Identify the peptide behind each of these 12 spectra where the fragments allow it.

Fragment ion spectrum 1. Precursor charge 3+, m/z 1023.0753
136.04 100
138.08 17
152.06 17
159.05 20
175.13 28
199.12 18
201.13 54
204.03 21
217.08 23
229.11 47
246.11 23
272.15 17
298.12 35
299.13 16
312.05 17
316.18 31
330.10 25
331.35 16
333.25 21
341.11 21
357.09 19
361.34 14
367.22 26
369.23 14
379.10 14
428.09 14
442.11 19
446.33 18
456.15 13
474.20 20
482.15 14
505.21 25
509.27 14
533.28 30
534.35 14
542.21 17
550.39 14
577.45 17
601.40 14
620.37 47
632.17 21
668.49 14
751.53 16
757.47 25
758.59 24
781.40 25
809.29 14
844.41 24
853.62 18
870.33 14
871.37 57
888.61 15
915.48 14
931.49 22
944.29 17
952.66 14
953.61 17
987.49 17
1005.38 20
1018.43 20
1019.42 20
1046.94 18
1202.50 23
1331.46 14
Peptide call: no reliable match
Observed mass: 3066.204 Da

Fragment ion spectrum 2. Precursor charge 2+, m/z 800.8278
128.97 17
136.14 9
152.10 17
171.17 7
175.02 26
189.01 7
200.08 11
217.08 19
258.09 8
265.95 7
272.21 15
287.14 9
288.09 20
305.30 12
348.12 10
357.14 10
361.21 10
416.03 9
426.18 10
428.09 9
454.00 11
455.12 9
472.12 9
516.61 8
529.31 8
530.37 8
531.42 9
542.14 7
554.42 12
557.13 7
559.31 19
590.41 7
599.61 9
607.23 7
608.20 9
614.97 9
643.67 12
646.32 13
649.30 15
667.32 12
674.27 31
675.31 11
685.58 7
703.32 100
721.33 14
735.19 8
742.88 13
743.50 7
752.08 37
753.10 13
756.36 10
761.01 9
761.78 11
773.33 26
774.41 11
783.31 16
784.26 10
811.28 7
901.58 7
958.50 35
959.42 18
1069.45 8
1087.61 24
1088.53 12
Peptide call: TDAQEGKVDS[Phospho]EGER
ID confidence: 99%
Formula: C59H98N19O31P
Observed mass: 1599.641 Da
Order not fixed by the main ion series: T1-D2, E5-E11, G12-E13
Identified fragments: {"y1": 175.02, "a2": 189.01, "b2": 217.08, "y2-NH3": 287.14, "b3": 288.09, "y3": 361.21, "b4": 416.03, "y4-H2O": 472.12, "y5-H3PO4": 559.31, "y6-H3PO4": 674.27, "y6-H3PO4 M+1": 675.31, "precursor-H3PO4^2": 752.08, "y7-H3PO4": 773.33, "y7-H3PO4 M+1": 774.41, "b8-H2O": 811.28, "y8-H3PO4": 901.58, "y9-H3PO4": 958.50, "y9-H3PO4 M+1": 959.42, "y10-H3PO4": 1087.61, "y10-H3PO4 M+1": 1088.53}

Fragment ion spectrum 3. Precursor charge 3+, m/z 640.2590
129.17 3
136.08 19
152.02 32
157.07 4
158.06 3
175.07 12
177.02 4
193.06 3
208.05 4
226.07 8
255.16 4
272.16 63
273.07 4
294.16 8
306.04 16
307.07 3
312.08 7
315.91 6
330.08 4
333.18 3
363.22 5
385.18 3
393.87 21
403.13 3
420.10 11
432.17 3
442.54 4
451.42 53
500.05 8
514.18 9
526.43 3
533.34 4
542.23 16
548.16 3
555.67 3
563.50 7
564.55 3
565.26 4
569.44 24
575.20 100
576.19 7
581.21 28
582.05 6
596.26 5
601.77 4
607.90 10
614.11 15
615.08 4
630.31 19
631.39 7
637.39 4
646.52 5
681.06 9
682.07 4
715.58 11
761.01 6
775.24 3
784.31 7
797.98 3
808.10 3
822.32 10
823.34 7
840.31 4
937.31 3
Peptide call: RHS[Phospho]SGS[Phospho]MDDRPSISAR
ID confidence: 45%
Close rivals: RHS[Phospho]S[Phospho]GSMDDRPSISAR [25%]; RHSS[Phospho]GS[Phospho]MDDRPSISAR [25%]
Observed mass: 1917.755 Da
Identified fragments (top candidate): {"a1": 129.17, "y1-H2O": 157.07, "y1": 175.07, "b4-H3PO4^2": 226.07, "b2": 294.16, "y3": 333.18, "b3-H3PO4": 363.22, "y7^2": 393.87, "b7-H3PO4^2": 403.13, "y8^2": 451.42, "y5": 533.34, "b4": 548.16, "b10-H3PO4^2": 596.26, "precursor-H3PO4^3": 607.90, "y6": 630.31, "y6 M+1": 631.39, "y12-H3PO4^2": 637.39, "y13-H3PO4^2": 681.06}

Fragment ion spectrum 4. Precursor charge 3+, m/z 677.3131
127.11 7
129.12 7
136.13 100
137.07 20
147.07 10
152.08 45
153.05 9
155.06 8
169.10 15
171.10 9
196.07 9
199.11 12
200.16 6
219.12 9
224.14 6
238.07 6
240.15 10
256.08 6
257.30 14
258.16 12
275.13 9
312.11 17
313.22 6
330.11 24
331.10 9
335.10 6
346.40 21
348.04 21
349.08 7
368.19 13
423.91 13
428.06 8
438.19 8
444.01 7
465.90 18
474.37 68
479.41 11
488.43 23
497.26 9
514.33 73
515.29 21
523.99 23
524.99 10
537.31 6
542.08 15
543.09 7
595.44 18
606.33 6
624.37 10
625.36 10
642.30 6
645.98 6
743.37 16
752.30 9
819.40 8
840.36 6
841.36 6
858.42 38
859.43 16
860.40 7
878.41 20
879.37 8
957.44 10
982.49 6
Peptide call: TPGPPSSQGS[Phospho]PVDTQPAAQK
ID confidence: 75%
Close rivals: TPGPPSS[Phospho]QGSPVDTQPAAQK [15%]; TPGPPS[Phospho]SQGSPVDTQPAAQK [5%]
Observed mass: 2028.917 Da
Identified fragments (top candidate): {"y1": 147.07, "a2": 171.10, "b2": 199.11, "b3-H2O": 238.07, "b3": 256.08, "y2": 275.13, "b4-H2O": 335.10, "y9^2": 479.41, "b11-H3PO4^2": 488.43, "y5-NH3": 497.26, "y5": 514.33, "y5 M+1": 515.29, "b6": 537.31, "b13-H3PO4^2": 595.44, "b7-H2O": 606.33, "b7 or y6-H2O": 624.37, "y6": 642.30, "b14-H3PO4^2": 645.98, "y7": 743.37, "b8": 752.30, "y8-H2O": 840.36, "y8": 858.42, "y8 M+1": 859.43, "b18^2 or b10-H3PO4": 878.41, "y9": 957.44}

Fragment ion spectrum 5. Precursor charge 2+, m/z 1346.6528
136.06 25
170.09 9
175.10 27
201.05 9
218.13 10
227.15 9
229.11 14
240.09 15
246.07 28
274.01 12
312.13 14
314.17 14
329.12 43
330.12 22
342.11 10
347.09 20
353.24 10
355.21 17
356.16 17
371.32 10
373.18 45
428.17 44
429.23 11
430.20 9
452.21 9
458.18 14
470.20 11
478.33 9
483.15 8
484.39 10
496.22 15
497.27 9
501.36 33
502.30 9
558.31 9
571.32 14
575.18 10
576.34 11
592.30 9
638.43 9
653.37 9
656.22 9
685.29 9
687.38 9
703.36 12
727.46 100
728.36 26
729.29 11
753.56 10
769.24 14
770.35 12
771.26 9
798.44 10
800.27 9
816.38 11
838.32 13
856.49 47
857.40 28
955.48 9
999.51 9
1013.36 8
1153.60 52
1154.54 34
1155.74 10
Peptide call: NMTVEQLLTGSPTS[Phospho]PTVEPEKPTR
ID confidence: 75%
Close rivals: NMTVEQLLTGS[Phospho]PTSPTVEPEKPTR [15%]
Observed mass: 2691.291 Da
Identified fragments (top candidate): {"y1": 175.10, "a2": 218.13, "b2-NH3": 229.11, "b2": 246.07, "b3-H2O": 329.12, "b3": 347.09, "y3-H2O": 355.21, "y3": 373.18, "b4-H2O": 428.17, "y4": 501.36, "y4 M+1": 502.30, "b5": 575.18, "b6-H2O": 685.29, "b6": 703.36, "y6": 727.46, "y6 M+1": 728.36, "b7-H2O": 798.44, "b7": 816.38, "y7": 856.49, "y7 M+1": 857.40, "y8": 955.48, "y10": 1153.60, "y10 M+1": 1154.54}

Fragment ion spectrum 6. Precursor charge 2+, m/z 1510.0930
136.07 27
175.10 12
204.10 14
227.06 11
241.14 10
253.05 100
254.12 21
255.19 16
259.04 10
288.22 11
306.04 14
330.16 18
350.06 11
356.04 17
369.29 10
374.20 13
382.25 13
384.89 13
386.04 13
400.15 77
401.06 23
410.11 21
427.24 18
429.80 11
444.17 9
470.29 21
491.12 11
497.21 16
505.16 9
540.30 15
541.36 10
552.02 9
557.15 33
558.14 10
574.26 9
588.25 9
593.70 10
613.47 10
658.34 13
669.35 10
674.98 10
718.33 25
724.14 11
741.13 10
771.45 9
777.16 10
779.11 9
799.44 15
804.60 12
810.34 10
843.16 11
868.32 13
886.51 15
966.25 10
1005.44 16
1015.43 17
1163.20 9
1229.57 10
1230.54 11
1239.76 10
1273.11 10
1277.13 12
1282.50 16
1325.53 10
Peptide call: DHFPIEEAEEEDT[Phospho]S[Phospho]SQEESISPTPR
ID confidence: 70%
Close rivals: DHFPIEEAEEEDTS[Phospho]S[Phospho]QEESISPTPR [15%]; DHFPIEEAEEEDT[Phospho]SS[Phospho]QEESISPTPR [5%]
Observed mass: 3018.171 Da
Identified fragments (top candidate): {"y1": 175.10, "b2": 253.05, "b3": 400.15, "b3 M+1": 401.06, "y4": 470.29, "b4": 497.21, "y5-NH3": 540.30, "y5": 557.15, "y5 M+1": 558.14, "b7": 868.32, "y8": 886.51, "y9": 1015.43, "y11": 1230.54, "b23-H3PO4^2": 1325.53}

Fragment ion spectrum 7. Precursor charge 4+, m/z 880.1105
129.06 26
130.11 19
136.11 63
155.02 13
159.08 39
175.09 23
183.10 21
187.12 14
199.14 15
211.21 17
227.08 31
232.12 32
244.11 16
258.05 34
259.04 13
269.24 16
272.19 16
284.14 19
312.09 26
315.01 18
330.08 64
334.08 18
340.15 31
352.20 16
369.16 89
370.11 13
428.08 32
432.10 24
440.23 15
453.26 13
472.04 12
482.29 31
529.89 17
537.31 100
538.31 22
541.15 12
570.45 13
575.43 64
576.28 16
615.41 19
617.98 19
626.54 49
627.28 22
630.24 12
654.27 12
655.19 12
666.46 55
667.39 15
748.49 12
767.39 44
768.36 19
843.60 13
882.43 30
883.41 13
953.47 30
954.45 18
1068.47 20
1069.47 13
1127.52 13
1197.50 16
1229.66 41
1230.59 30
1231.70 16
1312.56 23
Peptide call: GAELGPEPLELSDS[Phospho]GDDAGWEDEDADTEPAHGR
ID confidence: 55%
Close rivals: GAELGPEPLELS[Phospho]DSGDDAGWEDEDADTEPAHGR [45%]
Observed mass: 3516.413 Da
Identified fragments (top candidate): {"b2": 129.06, "imm(W)": 159.08, "y1": 175.09, "y2": 232.12, "b3": 258.05, "y5^2": 269.24, "y3-NH3": 352.20, "y3": 369.16, "y3 M+1": 370.11, "b5": 428.08, "y4": 440.23, "y5": 537.31, "y5 M+1": 538.31, "b7": 654.27, "y6": 666.46, "y6 M+1": 667.39, "y7": 767.39, "y7 M+1": 768.36, "y8": 882.43, "y8 M+1": 883.41, "y9": 953.47, "y9 M+1": 954.45, "y10": 1068.47, "y10 M+1": 1069.47, "y11": 1197.50, "y12": 1312.56}

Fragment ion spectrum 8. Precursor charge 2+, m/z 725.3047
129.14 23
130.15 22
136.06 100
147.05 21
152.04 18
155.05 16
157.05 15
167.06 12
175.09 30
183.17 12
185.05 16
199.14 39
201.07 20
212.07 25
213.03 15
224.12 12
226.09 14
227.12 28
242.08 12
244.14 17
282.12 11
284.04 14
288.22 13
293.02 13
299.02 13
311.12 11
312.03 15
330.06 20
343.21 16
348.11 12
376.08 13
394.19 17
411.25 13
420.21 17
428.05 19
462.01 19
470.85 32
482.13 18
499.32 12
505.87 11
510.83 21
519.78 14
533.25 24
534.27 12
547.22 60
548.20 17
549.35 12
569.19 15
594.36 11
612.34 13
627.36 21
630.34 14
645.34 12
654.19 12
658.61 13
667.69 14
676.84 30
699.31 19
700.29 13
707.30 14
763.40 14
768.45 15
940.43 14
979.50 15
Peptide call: IIS[Phospho]PGSST[Phospho]PSSTR
ID confidence: 60%
Close rivals: IIS[Phospho]PGS[Phospho]STPSSTR [10%]; IIS[Phospho]PGSS[Phospho]TPSSTR [5%]; IISPGS[Phospho]ST[Phospho]PSSTR [5%]
Observed mass: 1448.595 Da
Identified fragments (top candidate): {"y1-H2O": 157.05, "y1": 175.09, "a2": 199.14, "b2": 227.12, "b3-H2O": 376.08, "b3": 394.19, "y5": 547.22, "b5": 548.20, "y11^2": 612.34, "y6-H3PO4": 630.34}

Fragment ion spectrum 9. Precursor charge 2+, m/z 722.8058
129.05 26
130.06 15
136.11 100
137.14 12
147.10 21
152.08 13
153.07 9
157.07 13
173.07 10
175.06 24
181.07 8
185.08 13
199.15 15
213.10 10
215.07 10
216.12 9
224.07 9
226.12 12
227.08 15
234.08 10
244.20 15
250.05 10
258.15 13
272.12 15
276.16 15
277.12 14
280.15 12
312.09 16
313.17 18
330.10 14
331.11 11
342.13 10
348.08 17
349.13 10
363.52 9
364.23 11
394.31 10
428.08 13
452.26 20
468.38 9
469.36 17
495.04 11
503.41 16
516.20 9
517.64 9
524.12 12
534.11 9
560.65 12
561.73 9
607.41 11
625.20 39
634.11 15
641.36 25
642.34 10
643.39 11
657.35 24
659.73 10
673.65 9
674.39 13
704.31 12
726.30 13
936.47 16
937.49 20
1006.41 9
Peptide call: KDS[Phospho]PIS[Phospho]PHFTR
ID confidence: 99%
Formula: C57H91N17O23P2
Observed mass: 1443.597 Da
Order not fixed by the main ion series: K1-D2, S3-P4, I5-S6, P7-F9
Identified fragments: {"y1-H2O": 157.07, "y1": 175.06, "b2-H2O": 226.12, "b2-NH3": 227.08, "b2": 244.20, "y2-H2O": 258.15, "y2": 276.16, "b3-H3PO4": 313.17, "y5": 657.35, "y6-H3PO4": 726.30, "y8-H3PO4": 936.47, "y7": 937.49}

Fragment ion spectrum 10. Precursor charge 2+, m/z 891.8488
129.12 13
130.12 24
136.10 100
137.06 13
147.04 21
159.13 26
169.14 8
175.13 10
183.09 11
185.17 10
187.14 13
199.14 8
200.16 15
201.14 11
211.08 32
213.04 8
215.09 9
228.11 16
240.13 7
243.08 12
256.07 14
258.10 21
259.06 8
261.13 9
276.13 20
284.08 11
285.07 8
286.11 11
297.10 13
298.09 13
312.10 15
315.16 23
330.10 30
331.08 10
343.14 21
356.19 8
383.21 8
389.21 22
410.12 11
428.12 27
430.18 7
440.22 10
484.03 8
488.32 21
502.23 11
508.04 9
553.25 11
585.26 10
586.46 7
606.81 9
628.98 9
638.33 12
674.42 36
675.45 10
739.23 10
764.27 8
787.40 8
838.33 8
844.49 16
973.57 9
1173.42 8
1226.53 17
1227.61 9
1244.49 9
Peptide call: SSWS[Phospho]S[Phospho]DEGIGEVLEK
ID confidence: 50%
Close rivals: SS[Phospho]WSS[Phospho]DEGIGEVLEK [25%]; S[Phospho]SWSS[Phospho]DEGIGEVLEK [10%]; SS[Phospho]WS[Phospho]SDEGIGEVLEK [5%]
Observed mass: 1781.683 Da
Identified fragments (top candidate): {"y1-H2O": 129.12, "y1-NH3": 130.12, "a2 or y1": 147.04, "imm(W)": 159.13, "b2": 175.13, "y2-H2O": 258.10, "y2": 276.13, "b3-H2O": 343.14, "y3": 389.21, "b4-H3PO4": 430.18, "y4": 488.32, "y6": 674.42, "y6 M+1": 675.45, "y7": 787.40, "y8": 844.49, "y9": 973.57}

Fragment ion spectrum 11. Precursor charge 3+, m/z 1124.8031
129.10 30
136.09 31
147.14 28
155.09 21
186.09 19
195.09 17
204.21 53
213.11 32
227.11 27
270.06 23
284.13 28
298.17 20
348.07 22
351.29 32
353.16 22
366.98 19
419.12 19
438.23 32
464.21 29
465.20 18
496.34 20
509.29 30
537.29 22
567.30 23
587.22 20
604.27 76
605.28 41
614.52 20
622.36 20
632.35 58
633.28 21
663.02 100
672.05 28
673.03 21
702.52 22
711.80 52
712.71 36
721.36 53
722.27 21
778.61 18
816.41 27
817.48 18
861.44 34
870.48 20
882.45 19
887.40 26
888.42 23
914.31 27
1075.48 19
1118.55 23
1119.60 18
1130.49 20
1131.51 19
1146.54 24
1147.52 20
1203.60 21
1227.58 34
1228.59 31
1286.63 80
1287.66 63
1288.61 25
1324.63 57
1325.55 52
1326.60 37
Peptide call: no reliable match
Observed mass: 3371.387 Da

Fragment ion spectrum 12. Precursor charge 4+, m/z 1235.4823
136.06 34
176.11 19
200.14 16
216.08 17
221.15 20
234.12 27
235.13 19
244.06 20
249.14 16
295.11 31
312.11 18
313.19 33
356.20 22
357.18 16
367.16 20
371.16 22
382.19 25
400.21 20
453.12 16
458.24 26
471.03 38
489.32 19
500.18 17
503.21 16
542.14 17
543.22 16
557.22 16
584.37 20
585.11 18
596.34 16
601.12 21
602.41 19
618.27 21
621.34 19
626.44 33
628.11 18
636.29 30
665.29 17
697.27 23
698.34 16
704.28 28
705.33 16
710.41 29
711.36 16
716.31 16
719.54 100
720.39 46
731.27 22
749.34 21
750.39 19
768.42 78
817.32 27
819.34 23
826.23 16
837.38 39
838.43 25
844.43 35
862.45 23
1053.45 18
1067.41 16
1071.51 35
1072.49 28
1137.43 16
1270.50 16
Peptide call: no reliable match
Observed mass: 4937.900 Da

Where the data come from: Species: Mus musculus. The peptides were measured on Orbitrap Fusion Lumos. MS2 resolution: low (0.5 m/z tolerance).